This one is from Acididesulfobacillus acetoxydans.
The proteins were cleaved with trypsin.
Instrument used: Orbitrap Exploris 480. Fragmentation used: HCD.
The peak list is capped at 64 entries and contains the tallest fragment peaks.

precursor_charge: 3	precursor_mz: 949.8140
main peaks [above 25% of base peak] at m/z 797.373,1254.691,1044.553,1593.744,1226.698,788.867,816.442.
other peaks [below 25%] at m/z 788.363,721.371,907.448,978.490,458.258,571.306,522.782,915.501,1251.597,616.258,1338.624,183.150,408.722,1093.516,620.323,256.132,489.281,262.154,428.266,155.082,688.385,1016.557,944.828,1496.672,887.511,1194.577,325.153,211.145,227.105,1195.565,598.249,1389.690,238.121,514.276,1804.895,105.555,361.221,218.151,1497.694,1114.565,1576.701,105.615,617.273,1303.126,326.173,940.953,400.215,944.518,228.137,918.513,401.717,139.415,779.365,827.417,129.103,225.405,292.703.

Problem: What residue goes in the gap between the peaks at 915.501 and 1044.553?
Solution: Measured gap 129.052 versus residue mass 129.043: a match to glutamate (E).

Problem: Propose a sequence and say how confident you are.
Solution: SARLPYQVEPIPGTSGTDAWTMQVSR [very high]

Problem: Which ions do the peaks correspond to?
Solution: int PG (155.082), int LP-CO (183.150), int LP (211.145), int EP (227.105), int QV (228.137), int PGT-H2O (238.121), int PGT (256.132), y2 (262.154), int VEP (326.173), y3 (361.221), b7-NH3^2 (400.215), b7^2 (408.722), b4 (428.266), b8^2 (458.258), y4 (489.281), b9-NH3^2 (514.276), b9^2 (522.782), b10^2 (571.306), y5 (620.323), b6 (688.385), y6 (721.371), y15-H2O^2 (788.363), y15-NH3^2 (788.867), y15^2 (797.373), b7 (816.442), a8 (887.511), y7 (907.448), b8 (915.501), y8 (978.490), a9 (1016.557), b9 (1044.553), y9 (1093.516), b21^2 (1114.565), y10 (1194.577), a11 (1226.698), y11 (1251.597), b11 (1254.691), y12 (1338.624), y14 (1496.672), y15-NH3 (1576.701), y15 (1593.744)